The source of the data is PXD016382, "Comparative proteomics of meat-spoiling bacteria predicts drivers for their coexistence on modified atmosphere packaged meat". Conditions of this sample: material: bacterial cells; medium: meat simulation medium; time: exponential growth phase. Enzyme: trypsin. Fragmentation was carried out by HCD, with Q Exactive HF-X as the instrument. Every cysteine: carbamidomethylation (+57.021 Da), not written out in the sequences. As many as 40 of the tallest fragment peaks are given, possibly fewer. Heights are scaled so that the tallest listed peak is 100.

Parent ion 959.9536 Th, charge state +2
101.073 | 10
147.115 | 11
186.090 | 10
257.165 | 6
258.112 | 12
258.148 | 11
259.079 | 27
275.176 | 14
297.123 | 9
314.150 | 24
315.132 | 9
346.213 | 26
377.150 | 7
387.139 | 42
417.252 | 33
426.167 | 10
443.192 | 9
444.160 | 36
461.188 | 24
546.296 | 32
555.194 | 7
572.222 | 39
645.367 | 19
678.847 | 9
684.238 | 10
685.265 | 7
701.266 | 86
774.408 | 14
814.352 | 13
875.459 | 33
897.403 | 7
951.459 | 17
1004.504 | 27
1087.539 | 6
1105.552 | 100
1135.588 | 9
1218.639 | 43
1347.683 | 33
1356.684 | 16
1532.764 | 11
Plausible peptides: {"[Gln->pyro-Glu]-QM[Oxidation]QGQEITETEVEAAQK": "secure"}
Chemical formula: C78H127N21O33S; Precursor error: +15.7 ppm; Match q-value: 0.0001; From protein: UPF0342 protein BTBSAS_90085 (yheA, A0A1D2L2L8)
Matched peaks: 147.115 [y1], 275.176 [y2], 346.213 [y3], 417.252 [y4], 546.296 [y5], 645.367 [y6], 774.408 [y7], 875.459 [y8], 1004.504 [y9], 1105.552 [y10], 1218.639 [y11], 1347.683 [y12], 1532.764 [y14], 259.079 [b2], 387.139 [b3], 444.160 [b4], 572.222 [b5], 701.266 [b6], 814.352 [b7], 257.165 [y2-18], 258.148 [y2-17], 1087.539 [y10-18], 555.194 [b5-17], 684.238 [b6-17], 186.090 [internal-QG], 258.112 [internal-QE], 297.123 [internal-GQE-18], 314.150 [internal-QGQ], 315.132 [internal-GQE], 443.192 [internal-QGQE], 461.188 [internal-M[Oxidation]QGQ], 101.073 [immonium Q]